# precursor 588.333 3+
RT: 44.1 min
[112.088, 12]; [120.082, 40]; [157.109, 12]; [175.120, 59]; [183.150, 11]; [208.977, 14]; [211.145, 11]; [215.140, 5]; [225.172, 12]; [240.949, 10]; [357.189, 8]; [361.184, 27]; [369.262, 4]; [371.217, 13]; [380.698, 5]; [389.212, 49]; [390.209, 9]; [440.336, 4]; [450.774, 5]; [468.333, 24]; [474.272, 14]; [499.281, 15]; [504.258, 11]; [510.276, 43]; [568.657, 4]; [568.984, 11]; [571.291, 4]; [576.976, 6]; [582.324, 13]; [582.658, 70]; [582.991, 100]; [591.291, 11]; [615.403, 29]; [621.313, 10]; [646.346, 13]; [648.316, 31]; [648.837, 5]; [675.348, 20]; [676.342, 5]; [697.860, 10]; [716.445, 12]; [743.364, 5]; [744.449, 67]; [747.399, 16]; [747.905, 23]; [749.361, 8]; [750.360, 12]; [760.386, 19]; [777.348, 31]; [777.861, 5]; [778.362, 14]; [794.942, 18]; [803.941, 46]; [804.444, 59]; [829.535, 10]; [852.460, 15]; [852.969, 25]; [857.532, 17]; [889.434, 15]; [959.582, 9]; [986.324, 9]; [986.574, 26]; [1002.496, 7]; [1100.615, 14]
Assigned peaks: 175.120 = y1+, 389.212 = y6++, 510.276 = y8++, 697.860 = y11++, 747.399 = y12++, 803.941 = y13++, 369.262 = b3+, 468.333 = b4+, 615.403 = b5+, 744.449 = b6+, 857.532 = b7+, 986.574 = b8+, 1100.615 = b9+, 794.942 = b13++, 157.109 = y1-H2O+, 371.217 = y3-NH3+, 499.281 = y4-NH3+, 646.346 = y5-NH3+, 760.386 = y6-NH3+, 380.698 = y6-NH3++, 889.434 = y7-NH3+, 440.336 = a4+, 716.445 = a6+, 829.535 = a7+, 582.324 = parent-H2O+++, 582.658 = parent-NH3+++, 112.088 = imm. R-NH3, 120.082 = imm. F, 582.991 = parent-NH3+++ 13C, 747.905 = y12++ 13C, 804.444 = y13++ 13C
Call: RLVVFELENFQGRR
Match confidence: 99%
Protein match: Beta-crystallin B1 (CRYBB1, P53674) | Position in protein: 60-73

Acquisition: organism=Homo sapiens. Which fragmentation method? HCD.